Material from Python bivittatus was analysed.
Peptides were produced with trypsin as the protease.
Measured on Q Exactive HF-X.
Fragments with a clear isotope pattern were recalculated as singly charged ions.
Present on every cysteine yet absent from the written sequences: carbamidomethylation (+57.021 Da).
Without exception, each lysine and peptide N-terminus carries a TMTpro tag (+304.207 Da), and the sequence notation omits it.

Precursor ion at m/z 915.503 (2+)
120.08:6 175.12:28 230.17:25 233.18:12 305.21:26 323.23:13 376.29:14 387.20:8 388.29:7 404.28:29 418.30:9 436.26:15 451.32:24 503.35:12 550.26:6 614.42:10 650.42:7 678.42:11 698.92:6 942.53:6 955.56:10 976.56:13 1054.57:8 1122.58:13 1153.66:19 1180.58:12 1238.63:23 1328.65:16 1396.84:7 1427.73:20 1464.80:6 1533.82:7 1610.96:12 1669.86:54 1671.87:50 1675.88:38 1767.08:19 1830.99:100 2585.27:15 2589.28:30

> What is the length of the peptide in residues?
It has 13 residues.

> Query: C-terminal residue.
Arginine, i.e. R.

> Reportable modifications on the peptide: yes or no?
No, there is none to report.

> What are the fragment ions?
* 175.12 = y1 +R
* 387.20 = y3 +PD
* 550.26 = y4 +Y
* 1180.58 = y10
* 404.28 = b1 +V
* 503.35 = b2 +V
* 650.42 = b3 +F
* 1054.57 = b7
* 376.29 = a1
* 120.08 = imm(F)
* 305.21 = intact tag

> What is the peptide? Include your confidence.
- VVFSSETLIYPDR, 99%

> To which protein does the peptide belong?
Procollagen-lysine,2-oxoglutarate 5-dioxygenase 1 (PLOD1, A0A9F2RAH2), residues 124 to 136.

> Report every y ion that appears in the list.
y1, y3, y4 and y10.